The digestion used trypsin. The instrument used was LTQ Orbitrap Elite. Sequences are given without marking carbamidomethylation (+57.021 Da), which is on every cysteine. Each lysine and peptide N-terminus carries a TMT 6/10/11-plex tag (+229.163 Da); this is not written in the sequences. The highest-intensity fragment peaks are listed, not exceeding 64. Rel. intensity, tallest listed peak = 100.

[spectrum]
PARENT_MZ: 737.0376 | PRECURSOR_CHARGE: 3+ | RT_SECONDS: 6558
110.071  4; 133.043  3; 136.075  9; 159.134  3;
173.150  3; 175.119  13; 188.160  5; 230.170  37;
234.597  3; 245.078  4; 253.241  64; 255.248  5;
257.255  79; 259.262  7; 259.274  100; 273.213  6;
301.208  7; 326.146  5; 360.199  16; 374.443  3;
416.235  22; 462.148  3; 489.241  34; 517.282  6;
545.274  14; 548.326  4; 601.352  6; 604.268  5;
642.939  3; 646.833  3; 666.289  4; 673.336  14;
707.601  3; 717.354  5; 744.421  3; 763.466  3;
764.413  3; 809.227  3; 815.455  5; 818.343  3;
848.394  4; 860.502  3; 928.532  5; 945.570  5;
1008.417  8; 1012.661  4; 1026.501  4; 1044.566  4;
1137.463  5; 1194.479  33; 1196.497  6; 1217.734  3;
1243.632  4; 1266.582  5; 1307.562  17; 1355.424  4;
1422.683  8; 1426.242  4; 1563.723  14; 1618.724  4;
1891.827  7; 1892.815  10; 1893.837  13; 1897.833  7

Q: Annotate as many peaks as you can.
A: [(175.119, "y1"), (360.199, "y3"), (489.241, "y4"), (604.268, "y5"), (717.354, "y6"), (848.394, "y7"), (1008.417, "y8"), (1137.463, "y9"), (1194.479, "y10"), (1307.562, "y11"), (301.208, "b1"), (416.235, "b2"), (545.274, "b3"), (601.352, "b7^2"), (273.213, "a1"), (517.282, "a3"), (133.043, "imm. C(cam)"), (230.170, "whole tag")]

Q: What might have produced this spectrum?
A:
  ADEKIGECMLDEGQR (0.99)

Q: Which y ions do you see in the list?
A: y1, y3, y4, y5, y6, y7, y8, y9, y10 and y11.

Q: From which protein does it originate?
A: Uncharacterized protein (MGAL_10B083169, A0A8B6CU91), residues 105 to 119.

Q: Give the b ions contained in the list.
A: b1, b2, b3 and b7.

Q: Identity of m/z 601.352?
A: The peak at m/z 601.352 comes from b7^2, that is, the first 7 residues (ADEKIGE), charge 2+.